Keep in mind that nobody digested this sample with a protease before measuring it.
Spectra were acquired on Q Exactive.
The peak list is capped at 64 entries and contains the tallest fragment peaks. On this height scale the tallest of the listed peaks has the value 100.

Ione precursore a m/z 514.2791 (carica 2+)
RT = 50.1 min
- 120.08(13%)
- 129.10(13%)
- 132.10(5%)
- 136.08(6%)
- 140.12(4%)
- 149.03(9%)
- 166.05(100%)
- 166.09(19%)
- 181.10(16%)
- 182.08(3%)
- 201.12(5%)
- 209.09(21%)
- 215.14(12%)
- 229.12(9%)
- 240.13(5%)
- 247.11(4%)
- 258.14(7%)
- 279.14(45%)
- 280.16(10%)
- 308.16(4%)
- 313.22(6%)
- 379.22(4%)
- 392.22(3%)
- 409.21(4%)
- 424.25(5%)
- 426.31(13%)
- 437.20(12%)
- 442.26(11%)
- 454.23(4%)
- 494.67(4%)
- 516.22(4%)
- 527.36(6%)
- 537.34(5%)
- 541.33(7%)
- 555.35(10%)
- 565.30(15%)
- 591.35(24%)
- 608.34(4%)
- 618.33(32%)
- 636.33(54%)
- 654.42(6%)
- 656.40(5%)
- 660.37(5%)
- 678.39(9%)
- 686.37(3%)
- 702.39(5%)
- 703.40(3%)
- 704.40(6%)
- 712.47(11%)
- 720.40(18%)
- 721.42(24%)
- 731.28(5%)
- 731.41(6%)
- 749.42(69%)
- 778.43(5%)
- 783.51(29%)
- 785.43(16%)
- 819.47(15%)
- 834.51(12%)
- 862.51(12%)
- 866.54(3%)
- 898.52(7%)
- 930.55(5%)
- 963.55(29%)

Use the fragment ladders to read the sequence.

The neutral mass calculated from the precursor m/z 514.2791 and charge 2+ is 1026.544 Da.

y ladder from the C-terminus, baseline water + proton = 19.018:
y1 166.05: +147.03 = M(+15.99)
y2 279.14: +113.09 = L/I
y3 392.22: +113.08 = L/I
y5 591.35: +199.13 = a mass that would fit A + K
y6 720.40: +129.05 = E
y7 819.47: +99.07 = V
Intact peptide (MH+) less the final y ion: 208.08 = a mass that would fit A + H

b ladder (N-terminus first), start = proton (1.007):
b2 209.09: +208.08 = a mass that would fit A + H
b3 308.16: +99.07 = V
b4 437.20: +129.04 = E
b5 565.30: +128.10 = K
b6 636.33: +71.03 = A
b7 749.42: +113.09 = L/I
b8 862.51: +113.09 = L/I
Remainder from the last b ion to MH+ minus water: 147.03 = M(+15.99)

Result: {208.08}VEKALLM[Oxidation], incomplete where a mass is shown. Mass does not tell L from I, so L stands for either.

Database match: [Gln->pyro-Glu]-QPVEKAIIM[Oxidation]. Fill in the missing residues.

Gap 208.08 -> [Gln->pyro-Glu]-QP (208.085)
Its calculated mass is 1026.542 Da, and the precursor gives 1026.544.

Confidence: secure
Peak assignments: y1 = 166.05; b7 = 749.42; b6 = 636.33; y2 = 279.14; b6-H2O = 618.33; y5 = 591.35; a7 = 721.42; b2 = 209.09; y6 = 720.40; a2 = 181.10; b5 = 565.30; y7 = 819.47; int. KAII = 426.31; b8 = 862.51; a8 = 834.51; y2-CH4SO = 215.14; b4 = 437.20; int. EKAI = 442.26; a3 = 280.16; int. VE = 229.12; y8-H2O = 898.52; int. EK = 258.14; y5-CH4SO = 527.36; b7-H2O = 731.41; int. KAI = 313.22; int. VE-CO = 201.12; int. EK-H2O = 240.13; y6-H2O = 702.39; y6-CH4SO = 656.40; a6 = 608.34; a4 = 409.21; b3 = 308.16; y3 = 392.22